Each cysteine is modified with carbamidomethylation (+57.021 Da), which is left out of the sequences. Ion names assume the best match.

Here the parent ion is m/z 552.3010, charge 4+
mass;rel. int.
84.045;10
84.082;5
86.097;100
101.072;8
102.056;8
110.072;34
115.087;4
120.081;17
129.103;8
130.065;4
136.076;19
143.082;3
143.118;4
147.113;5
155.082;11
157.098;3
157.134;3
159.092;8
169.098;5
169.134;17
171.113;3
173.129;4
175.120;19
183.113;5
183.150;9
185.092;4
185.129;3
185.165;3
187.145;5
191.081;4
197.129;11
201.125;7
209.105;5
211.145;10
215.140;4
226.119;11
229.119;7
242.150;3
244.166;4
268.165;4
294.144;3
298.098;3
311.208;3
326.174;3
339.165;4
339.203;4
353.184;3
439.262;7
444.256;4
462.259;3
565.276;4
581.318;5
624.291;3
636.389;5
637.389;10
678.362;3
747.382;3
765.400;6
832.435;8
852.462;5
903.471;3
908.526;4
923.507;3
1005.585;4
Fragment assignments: 175.120: y1, 444.256: y4, 581.318: y5, 923.507: y9, 462.259: y9++, 339.165: b3-H2O, 102.056: a1, 242.150: internal VAA, 84.045: immonium E-H2O, 86.097: immonium L/I, 101.072: immonium Q, 110.072: immonium H
Peptide: ENLELTVAATLQASALHTAPR 0.90
Mods: none; Molecular formula: C95H160N28O32; Monoisotopic mass: 2205.1753 Da; Cleavages seen: 4 of 20; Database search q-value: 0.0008; Order not fixed by the main ion series: E1-Q12, A13-L16, T18-P20

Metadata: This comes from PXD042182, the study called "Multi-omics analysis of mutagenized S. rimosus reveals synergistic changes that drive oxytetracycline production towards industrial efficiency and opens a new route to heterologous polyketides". Organism: Streptomyces rimosus subsp. rimosus. Experimental condition: material: cells. Peptides were generated by digestion with trypsin. Run on Q Exactive HF. Peaks come from MaxQuant's processed lists, in which most multiply charged fragments are given as 1+.